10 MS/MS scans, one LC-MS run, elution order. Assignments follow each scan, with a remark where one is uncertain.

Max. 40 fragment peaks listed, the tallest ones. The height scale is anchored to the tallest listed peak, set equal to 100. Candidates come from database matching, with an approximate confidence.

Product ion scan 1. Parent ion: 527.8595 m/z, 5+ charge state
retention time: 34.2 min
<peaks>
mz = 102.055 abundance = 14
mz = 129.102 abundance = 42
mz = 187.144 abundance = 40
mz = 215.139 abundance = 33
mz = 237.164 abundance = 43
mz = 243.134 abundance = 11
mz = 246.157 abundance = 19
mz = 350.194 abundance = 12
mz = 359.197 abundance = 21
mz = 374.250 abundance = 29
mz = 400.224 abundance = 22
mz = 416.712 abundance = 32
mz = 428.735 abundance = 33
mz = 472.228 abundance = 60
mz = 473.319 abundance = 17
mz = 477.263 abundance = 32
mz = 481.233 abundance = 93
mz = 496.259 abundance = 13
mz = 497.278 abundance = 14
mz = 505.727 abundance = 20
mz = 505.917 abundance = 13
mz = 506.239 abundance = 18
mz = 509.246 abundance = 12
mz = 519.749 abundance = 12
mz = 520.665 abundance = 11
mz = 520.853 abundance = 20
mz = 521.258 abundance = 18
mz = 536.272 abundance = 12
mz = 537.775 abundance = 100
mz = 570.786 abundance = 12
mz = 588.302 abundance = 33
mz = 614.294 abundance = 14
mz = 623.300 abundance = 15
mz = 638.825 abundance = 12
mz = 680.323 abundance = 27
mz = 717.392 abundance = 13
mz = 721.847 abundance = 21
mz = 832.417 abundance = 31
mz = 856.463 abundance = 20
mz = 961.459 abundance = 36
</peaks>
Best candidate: KPDGVKESTESSNTTIEDEDVKAR - almost certain, 99%
Backbone bonds with an ion: 12 of 23; Neutral mass: 2634.261 Da
Assignments: 102.06 [immonium E]; 187.14 [TI-CO internal]; 215.14 [TI internal]; 237.16 [y4^2+]; 243.13 [IE internal]; 246.16 [y2]; 350.19 [y6-H2O^2+]; 359.20 [y6^2+]; 374.25 [y3]; 416.71 [y7^2+]; 472.23 [y8-H2O^2+]; 473.32 [y4]; 481.23 [y8^2+]; 497.28 [b5]; 521.26 [b15^3+]; 536.27 [b10^2+]; 537.78 [y9^2+]; 570.79 [b11-H2O^2+]; 588.30 [y10^2+]; 614.29 [b12-H2O^2+]; 623.30 [b12^2+]; 638.83 [y11^2+]; 680.32 [b13^2+]; 717.39 [y6]; 721.85 [b14-H2O^2+]; 832.42 [y7]; 961.46 [y8]

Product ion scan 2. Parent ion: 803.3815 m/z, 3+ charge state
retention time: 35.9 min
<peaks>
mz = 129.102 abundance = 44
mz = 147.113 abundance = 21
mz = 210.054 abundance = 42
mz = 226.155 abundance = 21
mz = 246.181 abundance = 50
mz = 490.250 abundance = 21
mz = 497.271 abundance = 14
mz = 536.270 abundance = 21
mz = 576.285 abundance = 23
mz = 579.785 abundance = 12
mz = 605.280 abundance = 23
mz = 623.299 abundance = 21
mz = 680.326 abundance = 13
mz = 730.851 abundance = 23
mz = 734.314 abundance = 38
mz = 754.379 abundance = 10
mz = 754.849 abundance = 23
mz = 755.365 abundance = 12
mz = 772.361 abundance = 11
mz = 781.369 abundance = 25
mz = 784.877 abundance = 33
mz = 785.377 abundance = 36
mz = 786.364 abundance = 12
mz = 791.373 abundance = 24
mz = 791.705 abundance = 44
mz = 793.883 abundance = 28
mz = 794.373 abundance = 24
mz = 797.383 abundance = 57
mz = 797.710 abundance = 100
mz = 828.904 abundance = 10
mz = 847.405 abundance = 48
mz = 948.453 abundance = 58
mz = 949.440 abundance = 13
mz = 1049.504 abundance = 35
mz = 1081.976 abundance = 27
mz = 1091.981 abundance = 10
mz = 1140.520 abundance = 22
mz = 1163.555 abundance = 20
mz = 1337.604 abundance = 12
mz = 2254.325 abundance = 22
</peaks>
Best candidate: KPDGVKESTESSNTTIEDEDVK - almost certain, 99%
Backbone bonds with an ion: 14 of 21; Neutral mass: 2407.123 Da
Assignments: 129.10 [y1-H2O]; 147.11 [y1]; 226.16 [b2]; 246.18 [y2]; 490.25 [y4]; 497.27 [b5]; 536.27 [b10^2+]; 579.79 [b11^2+]; 605.28 [y5]; 623.30 [b12^2+]; 680.33 [b13^2+]; 730.85 [b14^2+]; 734.31 [y6]; 772.36 [b15-H2O^2+]; 781.37 [b15^2+]; 797.38 [p-H2O^3+]; 797.71 [p-NH3^3+]; 828.90 [b16-H2O^2+]; 847.41 [y7]; 948.45 [y8]; 1049.50 [y9]; 1081.98 [b20^2+]; 1140.52 [y21^2+]; 1337.60 [y12]

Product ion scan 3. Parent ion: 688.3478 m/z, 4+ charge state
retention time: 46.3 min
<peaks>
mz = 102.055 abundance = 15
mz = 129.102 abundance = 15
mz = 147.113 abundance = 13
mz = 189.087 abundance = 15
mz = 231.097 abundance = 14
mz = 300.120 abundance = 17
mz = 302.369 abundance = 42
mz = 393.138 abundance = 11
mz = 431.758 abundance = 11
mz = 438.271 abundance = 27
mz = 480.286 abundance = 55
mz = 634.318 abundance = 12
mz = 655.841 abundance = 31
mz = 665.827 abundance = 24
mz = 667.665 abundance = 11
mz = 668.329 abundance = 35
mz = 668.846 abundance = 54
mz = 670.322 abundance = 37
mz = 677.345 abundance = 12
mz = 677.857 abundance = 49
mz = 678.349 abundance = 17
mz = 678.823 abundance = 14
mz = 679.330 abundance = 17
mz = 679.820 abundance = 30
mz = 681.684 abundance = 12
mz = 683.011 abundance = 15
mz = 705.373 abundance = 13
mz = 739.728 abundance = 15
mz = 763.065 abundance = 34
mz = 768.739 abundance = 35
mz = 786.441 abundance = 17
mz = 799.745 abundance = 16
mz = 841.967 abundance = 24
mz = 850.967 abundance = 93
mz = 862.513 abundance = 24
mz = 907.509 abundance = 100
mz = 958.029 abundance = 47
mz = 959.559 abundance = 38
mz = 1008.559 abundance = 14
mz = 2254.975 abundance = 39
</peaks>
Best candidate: ESTESSNTTIEDEDVKARKQEIIK - highly likely, 90%
Backbone bonds with an ion: 8 of 23; Neutral mass: 2749.362 Da
Assignments: 102.06 [a1]; 129.10 [y1-H2O]; 147.11 [y1]; 189.09 [a2]; 300.12 [b3-H2O]; 739.73 [y19^3+]; 768.74 [y20^3+]; 786.44 [y13^2+]; 850.97 [y14^2+]; 907.51 [y15^2+]; 958.03 [y16^2+]; 1008.56 [y17^2+]

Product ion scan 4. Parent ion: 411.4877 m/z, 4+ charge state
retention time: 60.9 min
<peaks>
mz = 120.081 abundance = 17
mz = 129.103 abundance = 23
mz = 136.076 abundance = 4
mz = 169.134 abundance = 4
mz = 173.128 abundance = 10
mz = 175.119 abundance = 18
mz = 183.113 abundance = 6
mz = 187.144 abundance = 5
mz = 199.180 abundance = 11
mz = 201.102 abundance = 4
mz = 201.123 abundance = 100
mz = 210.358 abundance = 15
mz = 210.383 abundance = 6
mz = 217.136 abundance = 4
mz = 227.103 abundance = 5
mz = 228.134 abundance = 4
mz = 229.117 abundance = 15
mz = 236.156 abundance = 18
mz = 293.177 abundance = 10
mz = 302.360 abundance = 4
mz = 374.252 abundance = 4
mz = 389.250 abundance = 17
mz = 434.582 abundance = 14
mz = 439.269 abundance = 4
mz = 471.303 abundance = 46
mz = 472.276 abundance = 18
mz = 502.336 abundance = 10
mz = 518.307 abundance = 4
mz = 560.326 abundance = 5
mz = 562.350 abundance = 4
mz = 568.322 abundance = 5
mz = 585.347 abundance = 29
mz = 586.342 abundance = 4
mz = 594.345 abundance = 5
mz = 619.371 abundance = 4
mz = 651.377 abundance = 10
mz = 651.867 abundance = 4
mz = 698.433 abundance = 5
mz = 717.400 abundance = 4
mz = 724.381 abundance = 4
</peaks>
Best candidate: DLINKM(ox)LTINPAKR - almost certain, 99%
Backbone bonds with an ion: 8 of 13; Neutral mass: 1641.922 Da
Assignments: 175.12 [y1]; 201.12 [a2]; 228.13 [IN internal]; 229.12 [b2]; 236.16 [y4^2+]; 293.18 [y5^2+]; 374.25 [y3]; 434.58 [y11^3+]; 471.30 [y4]; 472.28 [y12^3+]; 562.35 [y10-CH4SO^2+]; 568.32 [y5-NH3]; 585.35 [y5]; 594.35 [y10^2+]; 619.37 [y11-CH4SO^2+]; 651.38 [y11^2+]; 698.43 [y6]

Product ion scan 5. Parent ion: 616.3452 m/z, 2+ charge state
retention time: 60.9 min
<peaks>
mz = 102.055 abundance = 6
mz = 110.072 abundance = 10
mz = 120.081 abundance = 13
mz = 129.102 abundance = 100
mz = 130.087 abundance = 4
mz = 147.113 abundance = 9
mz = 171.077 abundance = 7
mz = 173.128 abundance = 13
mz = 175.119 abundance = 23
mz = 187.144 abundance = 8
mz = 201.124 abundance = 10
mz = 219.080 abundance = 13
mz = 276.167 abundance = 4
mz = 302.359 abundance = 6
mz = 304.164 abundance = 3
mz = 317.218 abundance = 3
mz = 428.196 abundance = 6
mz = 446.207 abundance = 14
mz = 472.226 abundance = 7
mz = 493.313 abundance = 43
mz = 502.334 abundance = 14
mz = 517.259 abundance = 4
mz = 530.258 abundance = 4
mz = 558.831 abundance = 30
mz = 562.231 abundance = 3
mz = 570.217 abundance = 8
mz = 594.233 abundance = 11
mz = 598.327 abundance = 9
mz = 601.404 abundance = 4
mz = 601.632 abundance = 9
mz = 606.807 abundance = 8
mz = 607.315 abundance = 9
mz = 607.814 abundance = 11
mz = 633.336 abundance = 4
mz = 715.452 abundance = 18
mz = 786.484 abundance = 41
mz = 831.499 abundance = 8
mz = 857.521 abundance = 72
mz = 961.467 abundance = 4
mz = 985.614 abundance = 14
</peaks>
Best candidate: DMKAANVLITR - almost certain, 99%
Backbone bonds with an ion: 9 of 10; Neutral mass: 1230.676 Da
Assignments: 175.12 [y1]; 219.08 [a2]; 276.17 [y2]; 428.20 [b4-H2O]; 446.21 [b4]; 493.31 [y9^2+]; 502.33 [y4]; 558.83 [y10^2+]; 601.40 [y5]; 715.45 [y6]; 786.48 [y7]; 857.52 [y8]; 985.61 [y9]

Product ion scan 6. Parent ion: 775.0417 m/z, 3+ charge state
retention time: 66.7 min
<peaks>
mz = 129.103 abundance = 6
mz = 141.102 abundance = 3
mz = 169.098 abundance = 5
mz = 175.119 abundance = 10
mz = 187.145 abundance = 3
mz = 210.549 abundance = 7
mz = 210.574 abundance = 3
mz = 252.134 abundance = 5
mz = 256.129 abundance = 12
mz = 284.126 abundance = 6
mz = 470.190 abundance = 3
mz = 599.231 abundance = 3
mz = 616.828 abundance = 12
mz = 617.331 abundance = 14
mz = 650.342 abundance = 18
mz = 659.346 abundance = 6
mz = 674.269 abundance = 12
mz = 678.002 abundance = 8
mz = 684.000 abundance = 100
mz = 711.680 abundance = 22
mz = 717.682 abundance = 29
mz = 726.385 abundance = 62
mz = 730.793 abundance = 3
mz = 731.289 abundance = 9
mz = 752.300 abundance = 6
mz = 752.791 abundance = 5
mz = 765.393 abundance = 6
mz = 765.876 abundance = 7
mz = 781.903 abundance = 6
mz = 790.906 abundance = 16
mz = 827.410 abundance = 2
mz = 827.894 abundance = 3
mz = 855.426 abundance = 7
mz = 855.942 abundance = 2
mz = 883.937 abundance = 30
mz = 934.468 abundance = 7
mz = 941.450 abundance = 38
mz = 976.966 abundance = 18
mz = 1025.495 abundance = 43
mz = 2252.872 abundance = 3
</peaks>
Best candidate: ATTPADGEEPAPEAEALAAARER - highly likely, 90%
Backbone bonds with an ion: 9 of 22; Neutral mass: 2322.103 Da
Assignments: 141.10 [PA-CO internal]; 169.10 [PA internal]; 175.12 [y1]; 256.13 [b3-H2O]; 284.13 [PAD internal]; 470.19 [PADGE internal]; 599.23 [PADGEE internal]; 684.00 [y20^3+]; 717.68 [y21^3+]; 726.39 [y14^2+]; 781.90 [y15-H2O^2+]; 790.91 [y15^2+]; 855.43 [y16^2+]; 883.94 [y17^2+]; 941.45 [y18^2+]; 976.97 [y19^2+]; 1025.50 [y20^2+]

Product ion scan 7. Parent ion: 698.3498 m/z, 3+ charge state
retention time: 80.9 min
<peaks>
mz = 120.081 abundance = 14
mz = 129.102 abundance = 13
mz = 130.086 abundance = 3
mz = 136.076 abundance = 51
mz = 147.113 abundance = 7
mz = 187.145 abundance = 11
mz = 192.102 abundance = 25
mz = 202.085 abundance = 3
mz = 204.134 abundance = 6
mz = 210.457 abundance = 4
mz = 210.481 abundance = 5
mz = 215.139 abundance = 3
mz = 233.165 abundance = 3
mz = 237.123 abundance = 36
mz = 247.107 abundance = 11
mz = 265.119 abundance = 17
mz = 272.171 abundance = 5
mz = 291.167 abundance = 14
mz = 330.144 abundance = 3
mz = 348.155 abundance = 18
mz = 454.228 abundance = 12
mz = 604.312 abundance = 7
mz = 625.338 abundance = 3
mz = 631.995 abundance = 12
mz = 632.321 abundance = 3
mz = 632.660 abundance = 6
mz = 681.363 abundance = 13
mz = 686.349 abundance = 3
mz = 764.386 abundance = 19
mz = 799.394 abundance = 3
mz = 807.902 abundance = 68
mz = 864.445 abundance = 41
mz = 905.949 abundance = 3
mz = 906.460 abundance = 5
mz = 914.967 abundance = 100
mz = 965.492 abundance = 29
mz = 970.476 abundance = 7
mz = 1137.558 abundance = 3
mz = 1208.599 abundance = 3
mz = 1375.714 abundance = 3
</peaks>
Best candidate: YTTLSYRAPEMVNLYSGK - almost certain, 99%
Backbone bonds with an ion: 12 of 17; Neutral mass: 2092.028 Da
Assignments: 129.10 [y1-H2O]; 130.09 [y1-NH3]; 136.08 [immonium Y]; 147.11 [y1]; 187.15 [TL-CO internal]; 204.13 [y2]; 215.14 [TL internal]; 237.12 [a2]; 247.11 [b2-H2O]; 265.12 [b2]; 291.17 [y3]; 348.16 [b3-H2O]; 454.23 [y4]; 681.36 [y6]; 764.39 [y13^2+]; 799.39 [y14-NH3^2+]; 807.90 [y14^2+]; 864.45 [y15^2+]; 906.46 [y16-NH3^2+]; 914.97 [y16^2+]; 965.49 [y17^2+]; 1137.56 [y10]; 1208.60 [y11]

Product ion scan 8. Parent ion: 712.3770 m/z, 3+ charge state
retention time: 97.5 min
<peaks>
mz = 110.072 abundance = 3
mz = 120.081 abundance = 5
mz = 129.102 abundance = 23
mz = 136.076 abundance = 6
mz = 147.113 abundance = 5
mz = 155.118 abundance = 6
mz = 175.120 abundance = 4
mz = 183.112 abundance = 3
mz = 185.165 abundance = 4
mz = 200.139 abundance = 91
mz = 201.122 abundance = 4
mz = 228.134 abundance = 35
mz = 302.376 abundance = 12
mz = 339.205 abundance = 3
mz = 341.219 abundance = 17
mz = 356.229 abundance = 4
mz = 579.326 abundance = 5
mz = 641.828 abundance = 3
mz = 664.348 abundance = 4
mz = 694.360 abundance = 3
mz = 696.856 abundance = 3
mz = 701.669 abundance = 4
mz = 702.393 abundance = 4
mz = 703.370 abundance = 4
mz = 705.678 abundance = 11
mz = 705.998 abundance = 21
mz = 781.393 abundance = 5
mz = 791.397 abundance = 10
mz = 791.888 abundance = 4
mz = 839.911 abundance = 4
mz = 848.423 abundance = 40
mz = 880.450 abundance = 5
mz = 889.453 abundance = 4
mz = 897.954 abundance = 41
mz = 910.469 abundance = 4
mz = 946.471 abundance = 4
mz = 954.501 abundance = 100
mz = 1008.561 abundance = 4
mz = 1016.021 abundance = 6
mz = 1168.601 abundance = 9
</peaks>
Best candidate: NILVNSNLVC(cam)KVSDFGLSR - almost certain, 99%
Backbone bonds with an ion: 11 of 18; Neutral mass: 2134.109 Da
Assignments: 120.08 [immonium F]; 175.12 [y1]; 183.11 [LS-H2O internal]; 200.14 [a2]; 201.12 [LS internal]; 228.13 [b2]; 341.22 [b3]; 579.33 [y5]; 694.36 [y6]; 781.39 [y7]; 791.40 [y14^2+]; 839.91 [y15-NH3^2+]; 848.42 [y15^2+]; 880.45 [y8]; 889.45 [y16-NH3^2+]; 897.95 [y16^2+]; 954.50 [y17^2+]; 1008.56 [y9]; 1168.60 [y10]

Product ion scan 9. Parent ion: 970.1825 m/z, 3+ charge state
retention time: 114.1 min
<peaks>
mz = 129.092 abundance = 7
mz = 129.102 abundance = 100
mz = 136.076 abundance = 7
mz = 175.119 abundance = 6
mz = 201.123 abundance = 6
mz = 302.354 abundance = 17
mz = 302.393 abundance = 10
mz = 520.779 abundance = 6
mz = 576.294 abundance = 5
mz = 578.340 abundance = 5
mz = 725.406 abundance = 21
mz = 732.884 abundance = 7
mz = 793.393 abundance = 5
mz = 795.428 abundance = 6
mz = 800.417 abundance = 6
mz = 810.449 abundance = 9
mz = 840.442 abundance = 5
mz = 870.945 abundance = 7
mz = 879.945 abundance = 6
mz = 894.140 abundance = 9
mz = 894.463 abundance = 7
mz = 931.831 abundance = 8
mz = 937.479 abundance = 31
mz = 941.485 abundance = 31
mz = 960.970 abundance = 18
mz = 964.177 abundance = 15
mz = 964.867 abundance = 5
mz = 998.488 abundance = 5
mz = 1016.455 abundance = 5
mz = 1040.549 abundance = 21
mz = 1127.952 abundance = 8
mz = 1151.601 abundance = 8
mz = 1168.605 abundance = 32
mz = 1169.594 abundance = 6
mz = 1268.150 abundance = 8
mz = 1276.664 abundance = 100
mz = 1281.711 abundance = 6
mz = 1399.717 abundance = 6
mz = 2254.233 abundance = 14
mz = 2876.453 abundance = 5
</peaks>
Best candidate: DLKPENLLIDQQGYIQVTDFGFAKR - more likely than not, 80%; alternatively DLKPENLLIDQQGYLQVTDFGFAKR - less likely, 20%
Mass alone cannot separate the I and L versions.
Neutral mass: 2907.526 Da
Assignments for the first candidate: 136.08 [immonium Y]; 175.12 [y1]; 201.12 [a2]; 520.78 [y9^2+]; 576.29 [y10-NH3^2+]; 578.34 [y5]; 725.41 [y6]; 732.88 [b13^2+]; 793.39 [b7-NH3]; 810.45 [b7]; 840.44 [y7]; 870.95 [y15-NH3^2+]; 894.14 [y23^3+]; 931.83 [y24^3+]; 941.49 [y8]; 964.18 [p-H2O^3+]; 1040.55 [y9]; 1151.60 [y10-NH3]; 1168.61 [y10]; 1268.15 [b22^2+]; 1276.66 [y22^2+]; 1281.71 [y11]

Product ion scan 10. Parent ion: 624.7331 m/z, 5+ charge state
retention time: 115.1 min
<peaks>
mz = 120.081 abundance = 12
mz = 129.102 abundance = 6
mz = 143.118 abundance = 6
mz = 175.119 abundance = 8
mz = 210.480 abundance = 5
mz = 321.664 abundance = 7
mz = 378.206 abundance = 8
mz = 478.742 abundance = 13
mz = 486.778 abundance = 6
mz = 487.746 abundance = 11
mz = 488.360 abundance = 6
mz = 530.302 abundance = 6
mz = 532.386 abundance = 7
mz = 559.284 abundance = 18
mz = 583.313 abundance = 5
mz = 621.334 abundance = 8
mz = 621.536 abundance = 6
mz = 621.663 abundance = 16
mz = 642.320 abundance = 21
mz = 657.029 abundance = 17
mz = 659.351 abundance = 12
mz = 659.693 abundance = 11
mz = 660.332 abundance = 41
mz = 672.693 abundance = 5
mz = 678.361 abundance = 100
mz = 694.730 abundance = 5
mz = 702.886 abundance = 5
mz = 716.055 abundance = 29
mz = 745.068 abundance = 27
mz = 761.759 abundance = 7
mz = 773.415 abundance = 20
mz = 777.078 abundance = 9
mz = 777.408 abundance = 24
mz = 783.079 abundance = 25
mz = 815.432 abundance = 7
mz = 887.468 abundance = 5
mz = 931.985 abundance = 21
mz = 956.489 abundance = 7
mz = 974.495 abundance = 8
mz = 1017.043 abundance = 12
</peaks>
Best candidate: RTTEATLNSLGISEELKEKLRDVM(ox)VDR - highly likely, 90%
Backbone bonds with an ion: 10 of 26; Neutral mass: 3118.629 Da
Assignments: 175.12 [y1]; 321.66 [b6-H2O^2+]; 378.21 [b7-H2O^2+]; 478.74 [b9-H2O^2+]; 487.75 [b9^2+]; 559.28 [b5]; 621.33 [p-NH3^5+]; 621.54 [p-NH3^5+ 13C]; 621.66 [y15^3+]; 642.32 [b6-H2O]; 659.35 [y16^3+]; 660.33 [b6]; 678.36 [y17^3+]; 702.89 [y11^2+]; 716.06 [y18^3+]; 745.07 [y19^3+]; 773.42 [b7]; 783.08 [y20^3+]; 815.43 [y13-NH3^2+]; 887.47 [b8]; 931.99 [y15^2+]; 956.49 [b9-H2O]; 974.50 [b9]; 1017.04 [y17^2+]

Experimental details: The sample analysed here came from Homo sapiens. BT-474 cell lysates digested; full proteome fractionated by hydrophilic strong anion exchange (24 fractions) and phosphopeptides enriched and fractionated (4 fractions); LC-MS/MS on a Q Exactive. Sample conditions: material: cultured breast cancer cells. The digest was prepared with trypsin. Dissociation method: HCD.